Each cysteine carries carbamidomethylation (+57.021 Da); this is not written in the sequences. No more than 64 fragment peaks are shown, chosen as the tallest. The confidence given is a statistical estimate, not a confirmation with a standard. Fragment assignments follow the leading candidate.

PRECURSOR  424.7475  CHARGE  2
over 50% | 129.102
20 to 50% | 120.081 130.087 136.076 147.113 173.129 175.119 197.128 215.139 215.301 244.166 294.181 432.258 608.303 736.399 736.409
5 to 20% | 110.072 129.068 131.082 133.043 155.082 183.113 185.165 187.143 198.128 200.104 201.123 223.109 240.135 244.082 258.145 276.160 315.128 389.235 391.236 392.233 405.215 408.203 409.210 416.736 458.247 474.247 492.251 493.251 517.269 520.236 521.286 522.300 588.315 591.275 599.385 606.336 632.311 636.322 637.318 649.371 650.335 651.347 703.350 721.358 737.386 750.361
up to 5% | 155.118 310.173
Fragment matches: 147.113 y(1), 294.181 y(2), 409.210 y(3), 522.300 y(4), 129.102 y(1)-H2O, 130.087 y(1)-NH3, 310.173 b(3)-NH3, 120.081 imm F
ID: KPTLDFK
Conf.: 90%
PTMs: none
Mass error: +0.1 ppm
Matched intensity: 26%
Bond coverage: 4 of 6
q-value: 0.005
From protein: Hemicentin-1 (HMCN1, E1BE11)
Protein positions: 326-332
Neutral mass: 847.480 Da

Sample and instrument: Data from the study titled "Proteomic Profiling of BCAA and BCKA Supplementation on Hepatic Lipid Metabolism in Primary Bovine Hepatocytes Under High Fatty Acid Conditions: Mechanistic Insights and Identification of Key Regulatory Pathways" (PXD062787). Sample origin: Bos taurus. Sample details: material: primary hepatocytes; treatment: BCAA supplementation (33% extra valine, leucine, isoleucine); medium: serum-free medium mimicking early postpartum plasma with 1 mM fatty acids; time: 72 h. Proteins were digested with trypsin. For these measurements the instrument was Q Exactive.